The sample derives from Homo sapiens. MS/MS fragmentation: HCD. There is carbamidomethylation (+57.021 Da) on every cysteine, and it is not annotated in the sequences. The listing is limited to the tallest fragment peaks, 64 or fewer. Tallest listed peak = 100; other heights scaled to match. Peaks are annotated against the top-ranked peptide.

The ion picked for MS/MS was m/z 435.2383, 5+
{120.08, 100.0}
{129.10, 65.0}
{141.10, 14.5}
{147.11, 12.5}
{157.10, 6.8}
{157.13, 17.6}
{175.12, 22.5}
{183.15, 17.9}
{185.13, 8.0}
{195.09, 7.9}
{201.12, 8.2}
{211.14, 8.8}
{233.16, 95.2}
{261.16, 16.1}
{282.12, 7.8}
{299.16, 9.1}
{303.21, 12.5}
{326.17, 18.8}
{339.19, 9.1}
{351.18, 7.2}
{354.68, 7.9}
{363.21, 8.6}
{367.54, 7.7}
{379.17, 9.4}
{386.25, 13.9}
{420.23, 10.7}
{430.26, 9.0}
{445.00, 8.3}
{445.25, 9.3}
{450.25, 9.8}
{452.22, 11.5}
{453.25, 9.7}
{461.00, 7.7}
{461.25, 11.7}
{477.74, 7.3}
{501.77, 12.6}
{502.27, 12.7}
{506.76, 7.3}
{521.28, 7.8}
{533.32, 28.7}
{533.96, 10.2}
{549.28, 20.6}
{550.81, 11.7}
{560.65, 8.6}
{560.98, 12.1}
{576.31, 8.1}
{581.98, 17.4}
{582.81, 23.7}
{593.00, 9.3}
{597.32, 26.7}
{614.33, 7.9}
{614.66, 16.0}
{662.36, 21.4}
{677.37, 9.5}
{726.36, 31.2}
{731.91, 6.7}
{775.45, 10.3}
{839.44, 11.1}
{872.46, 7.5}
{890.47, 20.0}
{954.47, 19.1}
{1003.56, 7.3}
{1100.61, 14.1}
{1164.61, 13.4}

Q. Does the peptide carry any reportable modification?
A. Yes, specifically oxidation on M17.

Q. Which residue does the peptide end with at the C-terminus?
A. R = arginine.

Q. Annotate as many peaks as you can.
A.
  175.12 y1 +R
  303.21 y2 +K
  450.25 y3 +M[Oxidation]
  597.32 y4 +F
  299.16 y4^2+
  726.36 y5 +E
  839.44 y6 +I
  420.23 y6^2+
  954.47 y7 +D
  477.74 y7^2+
  1164.61 y9 +PL
  582.81 y9^2+
  731.91 y12^2+ +GLK
  533.96 y13^3+ +H
  872.46 y15^2+ +SG
  581.98 y15^3+
  614.33 y16^3+ +P
  261.16 b2 +FI
  445.25 b13^3+
  386.25 y3-64
  533.32 y4-64
  662.36 y5-64
  354.68 y5-18^2+
  775.45 y6-64
  890.47 y7-64
  1003.56 y8-64
  1100.61 y9-64
  550.81 y9-64^2+
  233.16 a2
  157.13 IA-28 internal
  183.15 PL-28 internal
  185.13 IA internal
  195.09 GH internal
  211.14 PL internal
  282.12 SGH internal
  326.17 PLD internal
  379.17 PSGH internal
  549.28 PSGHGL internal
  120.08 immonium F
  614.66 y16^3+ M+1

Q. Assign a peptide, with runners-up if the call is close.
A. FIAPSGHGLKPLDIEFM[Oxidation]KR (99%)

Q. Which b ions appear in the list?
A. b2 and b13.

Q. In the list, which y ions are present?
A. y1, y2, y3, y4, y5, y6, y7, y9, y12, y13, y15 and y16.

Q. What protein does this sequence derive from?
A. Septin-7 (SEPTIN7, Q16181), residues 164 to 182.